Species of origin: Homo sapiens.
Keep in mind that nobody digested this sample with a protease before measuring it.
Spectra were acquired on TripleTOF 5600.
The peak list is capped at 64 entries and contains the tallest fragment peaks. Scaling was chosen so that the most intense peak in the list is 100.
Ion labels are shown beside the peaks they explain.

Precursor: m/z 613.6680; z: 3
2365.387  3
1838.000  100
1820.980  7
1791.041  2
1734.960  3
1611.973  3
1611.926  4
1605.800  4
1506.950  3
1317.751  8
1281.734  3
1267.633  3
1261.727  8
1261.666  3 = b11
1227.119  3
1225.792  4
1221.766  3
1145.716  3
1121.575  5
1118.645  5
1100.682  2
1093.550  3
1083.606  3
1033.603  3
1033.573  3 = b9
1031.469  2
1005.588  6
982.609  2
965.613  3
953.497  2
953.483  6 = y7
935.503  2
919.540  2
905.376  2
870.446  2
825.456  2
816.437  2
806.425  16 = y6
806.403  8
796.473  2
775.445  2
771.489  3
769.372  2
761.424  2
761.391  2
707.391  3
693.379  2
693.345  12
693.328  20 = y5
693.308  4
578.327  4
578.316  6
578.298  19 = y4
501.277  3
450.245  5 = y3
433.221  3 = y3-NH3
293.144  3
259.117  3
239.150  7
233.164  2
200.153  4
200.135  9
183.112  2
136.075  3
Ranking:
- NLVRKTSSFLDQRFQ - 90%
Molecular formula: C81H131N25O24
Theoretical neutral mass: 1837.9799 Da
Mass error: +1.2 ppm
Matched intensity: 20%
Cleavages seen: 5 of 14
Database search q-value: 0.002
From protein: Endothelin-converting enzyme 1 (ECE1, P42892)
Location: 397-411